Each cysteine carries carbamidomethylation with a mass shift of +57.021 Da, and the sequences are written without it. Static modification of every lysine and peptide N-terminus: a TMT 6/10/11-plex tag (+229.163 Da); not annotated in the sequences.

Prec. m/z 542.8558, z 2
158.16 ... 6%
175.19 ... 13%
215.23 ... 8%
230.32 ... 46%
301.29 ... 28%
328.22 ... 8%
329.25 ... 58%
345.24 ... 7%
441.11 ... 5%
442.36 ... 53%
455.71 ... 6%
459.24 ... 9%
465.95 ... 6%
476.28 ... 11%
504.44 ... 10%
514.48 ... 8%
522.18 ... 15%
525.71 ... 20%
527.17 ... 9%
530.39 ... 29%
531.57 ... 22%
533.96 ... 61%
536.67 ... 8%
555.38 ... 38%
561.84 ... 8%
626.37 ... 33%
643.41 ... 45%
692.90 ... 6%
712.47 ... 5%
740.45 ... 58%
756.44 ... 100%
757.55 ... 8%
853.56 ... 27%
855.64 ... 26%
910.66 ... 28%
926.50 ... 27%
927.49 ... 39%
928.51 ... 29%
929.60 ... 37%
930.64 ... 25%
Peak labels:
* 158.16 = y1-NH3
* 175.19 = y1
* 215.23 = y2-NH3
* 230.32 = y4(2+)
* 301.29 = a1
* 328.22 = y3-NH3
* 329.25 = b1
* 345.24 = y3
* 442.36 = b2
* 459.24 = y4
* 530.39 = y5
* 533.96 = parent-H2O(2+)
* 555.38 = b3
* 626.37 = b4
* 643.41 = y6
* 712.47 = a5
* 740.45 = b5
* 756.44 = y7
* 757.55 = y7 iso1
* 853.56 = b6
* 910.66 = b7
Shortlist:
1) VLLANLGR (prob. 99%)
Modifications: only the fixed ones | Formula: C46[13C]4H90N13[15N]O12 | Monoisotopic mass: 1083.6967 Da | Precursor mass error: +0.3 ppm | Intensity explained: 68% | Protein: VPS13-like middle region domain-containing protein (PAPYR_8520, A0ABQ8UDX8) | Observed mass: 1083.697 Da | Order not fixed by the main ion series: none

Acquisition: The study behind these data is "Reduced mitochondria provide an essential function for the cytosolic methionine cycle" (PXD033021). Source organism: Paratrimastix pyriformis. The sample: material: cells; tmt channels: differential centrifugation subcellular fractions (LOPIT). The protein sample was treated with trypsin for digestion. Spectra from Orbitrap Fusion, fragmentation method CID. Fragment m/z values are accurate only to about 0.5.